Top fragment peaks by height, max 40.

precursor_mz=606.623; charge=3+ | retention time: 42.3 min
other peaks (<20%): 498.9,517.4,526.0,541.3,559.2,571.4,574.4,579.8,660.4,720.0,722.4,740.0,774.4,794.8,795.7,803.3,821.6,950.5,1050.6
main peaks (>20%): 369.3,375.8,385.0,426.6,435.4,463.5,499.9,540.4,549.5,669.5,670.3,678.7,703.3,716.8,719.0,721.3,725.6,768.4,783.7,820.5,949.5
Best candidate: SFEVEEVETPNSTPPR
Match confidence: probable, 90%
Modified residues: none
Elemental formula: C78H120N20O30
Theoretical neutral mass: 1816.8479 Da
Bonds covered: 7 of 15
Protein match: Septin-9 (SEPTIN9, Q9UHD8)
Residues: 30-45
Precursor neutral mass: 1816.847 Da
Fragment assignments: 369.3 y3, 385.0 y7^2, 435.4 y8^2, 499.9 y9^2, 526.0 b9^2, 549.5 y10^2, 574.4 b10^2, 678.7 y12^2, 703.3 b6-H2O, 721.3 b6, 722.4 b6 isotope, 725.6 b13^2, 768.4 y7, 820.5 b7, 821.6 b7 isotope, 949.5 b8, 950.5 b8 isotope, 1050.6 b9

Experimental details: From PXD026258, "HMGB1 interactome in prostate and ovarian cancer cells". The specimen is from Homo sapiens. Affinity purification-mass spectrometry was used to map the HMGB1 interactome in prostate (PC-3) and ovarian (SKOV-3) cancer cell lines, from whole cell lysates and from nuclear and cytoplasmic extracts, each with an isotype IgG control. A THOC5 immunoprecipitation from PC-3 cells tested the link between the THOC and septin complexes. Recorded for this sample: material: cancer cells. Proteins were proteolysed with trypsin. MS2 spectra: CID, acquired on LTQ Orbitrap Velos. Expect fragment mass errors of up to 0.5 m/z.